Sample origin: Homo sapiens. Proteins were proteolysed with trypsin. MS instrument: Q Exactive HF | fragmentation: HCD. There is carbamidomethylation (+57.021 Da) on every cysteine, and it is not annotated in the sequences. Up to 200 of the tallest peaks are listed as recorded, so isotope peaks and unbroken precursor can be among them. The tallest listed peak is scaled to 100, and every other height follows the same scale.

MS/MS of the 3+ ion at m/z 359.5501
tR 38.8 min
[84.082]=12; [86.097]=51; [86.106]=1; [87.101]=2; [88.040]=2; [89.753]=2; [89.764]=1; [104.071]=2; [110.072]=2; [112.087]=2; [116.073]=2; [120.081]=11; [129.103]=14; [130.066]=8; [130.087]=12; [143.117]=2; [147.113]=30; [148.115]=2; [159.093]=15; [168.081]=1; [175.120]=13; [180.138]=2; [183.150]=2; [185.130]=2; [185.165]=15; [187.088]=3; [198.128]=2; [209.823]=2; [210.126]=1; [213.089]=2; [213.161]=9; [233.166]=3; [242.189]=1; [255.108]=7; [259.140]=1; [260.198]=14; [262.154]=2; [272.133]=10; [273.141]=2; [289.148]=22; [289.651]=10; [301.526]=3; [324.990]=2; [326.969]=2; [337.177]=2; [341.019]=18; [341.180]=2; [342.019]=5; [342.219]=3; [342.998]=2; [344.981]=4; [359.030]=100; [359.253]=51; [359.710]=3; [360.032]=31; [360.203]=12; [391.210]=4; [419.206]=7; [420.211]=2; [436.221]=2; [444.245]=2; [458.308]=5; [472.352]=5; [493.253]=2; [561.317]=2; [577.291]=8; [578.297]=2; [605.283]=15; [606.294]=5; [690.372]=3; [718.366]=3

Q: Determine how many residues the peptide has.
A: Residues: 8.

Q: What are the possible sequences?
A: DRFWLVIK
Match confidence: 0.99

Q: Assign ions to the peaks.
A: 84.08 Imm-K-NH3, 86.10 Imm-L/I, 87.10 Imm-L/I+i, 88.04 a1, 112.09 Imm-R-NH3, 120.08 Imm-F, 129.10 y1-H2O, 130.09 y1-NH3, 147.11 y1, 148.12 y1+i, 159.09 Imm-W, 180.14 y3^2, 185.17 internal LV-CO, 213.16 internal LV, 242.19 y2-H2O, 255.11 b2-NH3, 260.20 y2, 272.13 b2, 391.21 a3, 419.21 b3, 420.21 b3+i, 472.35 y4, 577.29 a4, 578.30 a4+i, 605.28 b4, 690.37 a5, 718.37 b5